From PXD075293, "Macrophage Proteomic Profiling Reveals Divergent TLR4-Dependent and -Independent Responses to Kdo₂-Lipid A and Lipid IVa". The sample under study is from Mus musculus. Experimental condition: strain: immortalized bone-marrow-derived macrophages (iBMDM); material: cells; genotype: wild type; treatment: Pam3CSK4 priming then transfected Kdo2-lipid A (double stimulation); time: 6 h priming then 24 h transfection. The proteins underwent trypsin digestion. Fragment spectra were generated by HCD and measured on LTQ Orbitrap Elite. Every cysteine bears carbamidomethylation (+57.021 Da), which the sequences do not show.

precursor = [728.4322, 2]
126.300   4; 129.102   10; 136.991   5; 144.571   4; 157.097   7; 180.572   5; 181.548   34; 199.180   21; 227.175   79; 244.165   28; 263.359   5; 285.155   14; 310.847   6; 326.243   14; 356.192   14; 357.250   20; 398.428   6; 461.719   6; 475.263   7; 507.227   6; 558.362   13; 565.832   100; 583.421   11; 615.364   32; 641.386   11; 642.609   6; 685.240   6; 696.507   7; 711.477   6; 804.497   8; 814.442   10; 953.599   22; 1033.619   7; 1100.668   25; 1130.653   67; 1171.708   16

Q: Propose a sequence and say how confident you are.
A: GVQAFADALLIIPK, probability 99%

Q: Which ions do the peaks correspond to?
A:
mz,ion
129.10,a2
157.10,b2
244.17,y2
285.16,b3
356.19,b4
357.25,y3
583.42,y5
641.39,y12-H2O 2+
696.51,y6
953.60,y9
1100.67,y10
1171.71,y11

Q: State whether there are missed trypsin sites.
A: It has none.

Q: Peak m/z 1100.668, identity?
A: The peak at m/z 1100.668 belongs to y10, i.e. the last 10 residues (FADALLIIPK), charge 1+.